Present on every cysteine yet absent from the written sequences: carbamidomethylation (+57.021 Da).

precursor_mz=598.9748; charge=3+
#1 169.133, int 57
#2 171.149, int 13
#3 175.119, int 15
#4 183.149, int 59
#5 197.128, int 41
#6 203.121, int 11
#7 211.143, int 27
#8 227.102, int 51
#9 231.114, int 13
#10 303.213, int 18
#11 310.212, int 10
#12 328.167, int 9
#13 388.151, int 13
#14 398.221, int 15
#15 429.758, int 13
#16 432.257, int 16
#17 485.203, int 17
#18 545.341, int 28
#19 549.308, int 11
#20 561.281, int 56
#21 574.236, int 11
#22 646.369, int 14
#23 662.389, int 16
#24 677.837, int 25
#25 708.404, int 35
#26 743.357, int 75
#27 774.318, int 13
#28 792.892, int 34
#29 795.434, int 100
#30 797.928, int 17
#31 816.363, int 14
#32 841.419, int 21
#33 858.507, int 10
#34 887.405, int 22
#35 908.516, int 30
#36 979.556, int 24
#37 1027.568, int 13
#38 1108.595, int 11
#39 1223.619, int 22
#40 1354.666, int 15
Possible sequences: {"LPVMMDEALSYLEKR": "99%"}
Modifications: none
Elemental formula: C79H131N19O24S2
Calculated monoisotopic mass: 1793.9056 Da
Matched intensity: 80%
Cleavages seen: 14 of 14
Source protein: Dolichyl-phosphate beta-glucosyltransferase (ALG5, Q9Y673)
Position in protein: 80-94
Peak annotations:
#1 169.133, int 57 [int(PV-CO)]
#2 171.149, int 13 [?]
#3 175.119, int 15 [y1+]
#4 183.149, int 59 [a2+]
#5 197.128, int 41 [int(PV)]
#6 203.121, int 11 [int(VM-CO)]
#7 211.143, int 27 [b2+]
#8 227.102, int 51 [?]
#9 231.114, int 13 [int(VM)]
#10 303.213, int 18 [y2+]
#11 310.212, int 10 [b3+]
#12 328.167, int 9 [int(PVM)]
#13 388.151, int 13 [?]
#14 398.221, int 15 [y6++]
#15 429.758, int 13 [?]
#16 432.257, int 16 [y3+]
#17 485.203, int 17 [?]
#18 545.341, int 28 [y4+]
#19 549.308, int 11 [?]
#20 561.281, int 56 [y14+++]
#21 574.236, int 11 [int(PVMMD)]
#22 646.369, int 14 [?]
#23 662.389, int 16 [?]
#24 677.837, int 25 [y11++]
#25 708.404, int 35 [y5+]
#26 743.357, int 75 [y12++]
#27 774.318, int 13 [?]
#28 792.892, int 34 [y13++]
#29 795.434, int 100 [y6+]
#30 797.928, int 17 [?]
#31 816.363, int 14 [b7+]
#32 841.419, int 21 [y14++]
#33 858.507, int 10 [?]
#34 887.405, int 22 [b8+]
#35 908.516, int 30 [y7+]
#36 979.556, int 24 [y8+]
#37 1027.568, int 13 [?]
#38 1108.595, int 11 [y9+]
#39 1223.619, int 22 [y10+]
#40 1354.666, int 15 [y11+]

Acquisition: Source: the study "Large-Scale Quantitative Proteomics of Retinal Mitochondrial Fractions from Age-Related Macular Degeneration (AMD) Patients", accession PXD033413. The sample originates from Homo sapiens. Conditions of this sample: material: retinal pigment epithelium, organelle-enriched fraction; clinical group: early AMD (Minnesota Grading System stage 2). The protease used was trypsin. Spectrometer: Orbitrap Fusion Lumos.